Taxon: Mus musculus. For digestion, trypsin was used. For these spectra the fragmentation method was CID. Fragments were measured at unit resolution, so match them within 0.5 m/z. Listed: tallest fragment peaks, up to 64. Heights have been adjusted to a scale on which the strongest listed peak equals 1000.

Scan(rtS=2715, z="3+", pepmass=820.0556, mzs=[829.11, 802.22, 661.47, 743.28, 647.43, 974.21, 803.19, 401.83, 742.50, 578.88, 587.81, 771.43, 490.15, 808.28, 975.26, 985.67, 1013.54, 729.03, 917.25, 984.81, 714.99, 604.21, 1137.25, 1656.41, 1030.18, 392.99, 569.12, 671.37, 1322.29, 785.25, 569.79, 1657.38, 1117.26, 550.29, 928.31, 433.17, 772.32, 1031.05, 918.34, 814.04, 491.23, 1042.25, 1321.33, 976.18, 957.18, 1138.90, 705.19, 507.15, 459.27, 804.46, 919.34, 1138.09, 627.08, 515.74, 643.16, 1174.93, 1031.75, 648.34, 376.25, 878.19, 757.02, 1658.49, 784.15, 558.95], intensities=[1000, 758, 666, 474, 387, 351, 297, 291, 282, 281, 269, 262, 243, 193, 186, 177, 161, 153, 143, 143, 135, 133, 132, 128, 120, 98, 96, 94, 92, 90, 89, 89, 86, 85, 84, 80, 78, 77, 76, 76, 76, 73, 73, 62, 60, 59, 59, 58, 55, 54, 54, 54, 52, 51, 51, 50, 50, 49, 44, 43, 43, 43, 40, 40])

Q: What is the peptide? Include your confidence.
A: (tmt)-HC(cam)ETC(cam)ISGFYGDPTNGGK(tmt), probability 0.99

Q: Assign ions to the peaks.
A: 376.25 y1; 433.17 y2; 490.15 y3; 604.21 y4; 705.19 y5; 802.22 y6; 401.83 y6^2; 974.21 y8; 1137.25 y9; 569.12 y9^2; 671.37 y11^2; 714.99 y12^2; 757.02 b4; 1030.18 b6; 515.74 b6^2; 1117.26 b7; 558.95 b7^2; 587.81 b8^2; 1321.33 b9; 661.47 b9^2; 743.28 b10^2; 1656.41 b12; 829.11 b12^2; 928.31 b14^2; 984.81 b15^2; 1013.54 b16^2; 784.15 y6-18; 785.25 y6-17; 771.43 y13^2 or b11^2; 917.25 y7 or b5; 814.04 precursor-18^3; 491.23 y3 13C; 803.19 y6 13C; 975.26 y8 13C; 1031.05 b6 13C; 1138.09 y9 13C; 1657.38 b12 13C

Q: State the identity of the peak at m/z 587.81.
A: The m/z 587.81 peak is b8^2, meaning the first 8 residues (HCETCISG), charge 2+.

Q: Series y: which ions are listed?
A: y1, y2, y3, y4, y5, y6, y8, y9, y11 and y12.

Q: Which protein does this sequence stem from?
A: Attractin (Atrn, Q9WU60), residues 1087 to 1104.